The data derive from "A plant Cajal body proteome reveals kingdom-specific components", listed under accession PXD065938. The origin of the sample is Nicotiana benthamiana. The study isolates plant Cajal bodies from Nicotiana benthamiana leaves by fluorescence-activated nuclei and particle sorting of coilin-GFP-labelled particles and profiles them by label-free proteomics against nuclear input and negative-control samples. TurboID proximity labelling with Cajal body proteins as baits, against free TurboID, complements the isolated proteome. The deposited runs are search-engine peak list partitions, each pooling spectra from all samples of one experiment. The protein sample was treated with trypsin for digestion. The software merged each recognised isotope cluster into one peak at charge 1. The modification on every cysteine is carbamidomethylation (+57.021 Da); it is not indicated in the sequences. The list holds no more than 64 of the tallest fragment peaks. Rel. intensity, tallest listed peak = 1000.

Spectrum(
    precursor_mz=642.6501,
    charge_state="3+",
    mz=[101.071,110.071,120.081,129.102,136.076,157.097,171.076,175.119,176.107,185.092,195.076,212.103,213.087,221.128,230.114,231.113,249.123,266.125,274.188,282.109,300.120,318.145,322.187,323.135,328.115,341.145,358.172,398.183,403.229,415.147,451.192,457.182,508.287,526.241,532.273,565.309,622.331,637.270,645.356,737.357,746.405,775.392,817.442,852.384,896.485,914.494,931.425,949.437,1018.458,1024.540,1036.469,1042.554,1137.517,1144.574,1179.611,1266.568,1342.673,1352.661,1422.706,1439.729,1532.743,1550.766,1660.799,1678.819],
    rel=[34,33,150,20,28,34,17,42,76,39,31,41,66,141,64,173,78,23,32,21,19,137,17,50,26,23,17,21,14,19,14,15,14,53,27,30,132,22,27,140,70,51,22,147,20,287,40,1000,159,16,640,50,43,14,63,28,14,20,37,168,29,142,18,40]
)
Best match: [Acetyl]-STQQPYHQPATLEEVR (prob. 99%)
Modifications: acetylation on the N-terminus; Formula: C83H128N24O29; Theoretical neutral mass: 1924.9279 Da; Error: +0.3 ppm; Matched intensity: 28%; Cleavages seen: 12 of 15; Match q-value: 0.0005; Protein match: Polyadenylate-binding protein RBP47B' (LOC104219585, A0A1U7W2U8); Position in protein: 2-17
Fragment assignments: 101.071 [imm(Q)], 110.071 [imm(H)], 136.076 [imm(Y)], 175.119 [y1], 213.087 [b2-H2O], 274.188 [y2], 341.145 [b3-H2O], 358.172 [TQQ internal], 398.183 [PYH internal], 403.229 [y3], 526.241 [QPYH internal], 532.273 [y4], 645.356 [y5], 746.405 [y6], 775.392 [y13-H2O^2+], 817.442 [y7], 896.485 [y8-H2O], 914.494 [y8], 1024.540 [y9-H2O], 1042.554 [y9], 1179.611 [y10], 1342.673 [y11], 1422.706 [y12-NH3], 1439.729 [y12], 1550.766 [y13-NH3], 1678.819 [y14-NH3]